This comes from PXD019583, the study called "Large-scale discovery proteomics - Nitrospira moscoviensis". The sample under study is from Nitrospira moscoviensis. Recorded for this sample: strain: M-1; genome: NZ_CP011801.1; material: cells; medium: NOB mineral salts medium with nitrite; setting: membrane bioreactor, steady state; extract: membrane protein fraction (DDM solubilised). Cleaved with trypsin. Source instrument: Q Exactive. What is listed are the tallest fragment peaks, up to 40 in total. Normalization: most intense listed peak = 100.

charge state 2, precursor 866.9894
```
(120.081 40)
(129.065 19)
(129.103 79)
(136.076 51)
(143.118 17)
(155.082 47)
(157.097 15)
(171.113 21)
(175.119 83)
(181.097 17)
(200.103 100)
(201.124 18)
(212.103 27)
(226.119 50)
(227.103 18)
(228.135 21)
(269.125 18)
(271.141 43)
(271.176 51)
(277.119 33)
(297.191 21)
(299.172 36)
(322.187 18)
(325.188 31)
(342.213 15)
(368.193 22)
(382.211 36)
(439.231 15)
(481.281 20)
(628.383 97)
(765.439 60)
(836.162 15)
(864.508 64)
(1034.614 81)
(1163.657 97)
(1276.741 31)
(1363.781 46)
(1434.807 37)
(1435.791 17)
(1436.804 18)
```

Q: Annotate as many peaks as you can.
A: 175.119: y1, 628.383: y6, 765.439: y7, 864.508: y8, 1034.614: y10, 1163.657: y11, 1276.741: y12, 1363.781: y13, 1434.807: y14, 129.065: b2, 200.103: b3, 299.172: b4, 439.231: b6-18, 271.176: a4, 143.118: int. AV-28, 171.113: int. AV, 201.124: int. SI, 228.135: int. GAV

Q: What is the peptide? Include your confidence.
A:
1) AGAVASIEGIVHPITAAR, 99%

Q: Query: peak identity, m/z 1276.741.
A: Peak m/z 1276.741 -> y12: the last 12 residues (IEGIVHPITAAR), charge 1+.

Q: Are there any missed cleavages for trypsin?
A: No missed cleavages.